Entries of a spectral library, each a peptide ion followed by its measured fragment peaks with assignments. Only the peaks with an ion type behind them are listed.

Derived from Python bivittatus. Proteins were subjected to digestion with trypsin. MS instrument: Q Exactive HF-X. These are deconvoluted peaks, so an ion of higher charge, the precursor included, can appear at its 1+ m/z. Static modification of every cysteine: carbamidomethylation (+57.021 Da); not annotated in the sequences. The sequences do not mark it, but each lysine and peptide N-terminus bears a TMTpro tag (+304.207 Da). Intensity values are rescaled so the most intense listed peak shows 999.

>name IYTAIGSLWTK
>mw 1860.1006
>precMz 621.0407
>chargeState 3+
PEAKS
136.076 (25) immonium Y
159.092 (388) immonium W
305.214 (64) intact tag
390.304 (43) a1
418.299 (189) b1
451.320 (432) y1
534.358 (24) y2-H2O
552.368 (650) y2
581.362 (117) b2
664.399 (228) b3-H2O
682.410 (252) b3
720.436 (66) y3-H2O
721.419 (74) y3-NH3
725.452 (45) a4
735.436 (315) b4-H2O
738.447 (403) y3
753.447 (999) b4
838.534 (25) a5
851.533 (22) y4
866.531 (210) b5
923.553 (154) b6
982.588 (32) a7
992.574 (369) b7-H2O
995.585 (29) y6
1010.585 (171) b7
1105.659 (76) b8-H2O
1123.670 (29) b8
1309.748 (53) b9
//
Posterior probability: 0.99

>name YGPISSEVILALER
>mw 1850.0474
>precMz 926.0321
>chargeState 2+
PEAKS
175.119 (93) y1
305.214 (94) intact tag
440.283 (53) a1
468.278 (124) b1
525.299 (49) b2
735.436 (28) b4
813.519 (31) y7
1020.530 (35) b7-H2O
1029.591 (32) y9
1038.541 (40) b7
1116.626 (59) y10
1137.612 (85) b8
1250.695 (28) b9
1326.763 (80) y12
1383.785 (176) y13
1851.053 (999) precursor
//
Posterior probability: 0.99